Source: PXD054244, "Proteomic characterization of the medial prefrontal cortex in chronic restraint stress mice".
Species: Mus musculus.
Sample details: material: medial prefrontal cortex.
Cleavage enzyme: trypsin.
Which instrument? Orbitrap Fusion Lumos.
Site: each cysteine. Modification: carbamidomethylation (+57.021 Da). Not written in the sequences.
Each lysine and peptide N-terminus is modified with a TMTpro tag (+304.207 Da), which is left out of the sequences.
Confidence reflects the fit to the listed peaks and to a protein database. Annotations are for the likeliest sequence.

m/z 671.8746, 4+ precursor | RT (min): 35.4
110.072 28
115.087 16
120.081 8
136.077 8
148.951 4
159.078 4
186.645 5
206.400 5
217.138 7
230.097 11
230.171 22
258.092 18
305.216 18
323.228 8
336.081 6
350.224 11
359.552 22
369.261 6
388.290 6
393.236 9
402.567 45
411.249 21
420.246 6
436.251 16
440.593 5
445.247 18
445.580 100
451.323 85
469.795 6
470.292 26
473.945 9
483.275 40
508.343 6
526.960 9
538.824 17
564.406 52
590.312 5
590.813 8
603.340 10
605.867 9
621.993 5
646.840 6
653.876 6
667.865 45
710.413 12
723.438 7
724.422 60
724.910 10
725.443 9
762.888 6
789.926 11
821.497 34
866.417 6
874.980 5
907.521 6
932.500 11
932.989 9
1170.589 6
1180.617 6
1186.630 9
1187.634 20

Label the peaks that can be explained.
- y1, 451.323
- y2, 564.406
- y4, 821.497
- y4²⁺, 411.249
- b1, 420.246
- b3²⁺, 470.292
- b4²⁺, 538.824
- b4³⁺, 359.552
- b5²⁺, 603.340
- b5³⁺, 402.567
- b6²⁺, 667.865
- b6³⁺, 445.580
- b7³⁺, 483.275
- b8²⁺, 789.926
- b8³⁺, 526.960
- b10²⁺, 874.980
- b11²⁺, 932.500
- b11³⁺, 621.993
- int(PC-CO), 230.097
- int(PC), 258.092
- immonium H, 110.072
- cleaved tag, 305.216

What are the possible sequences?
- DSKHEELMLGDPCLK 0.99

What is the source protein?
Bifunctional glutamate/proline--tRNA ligase (Eprs1, Q8CGC7), residues 648 to 662.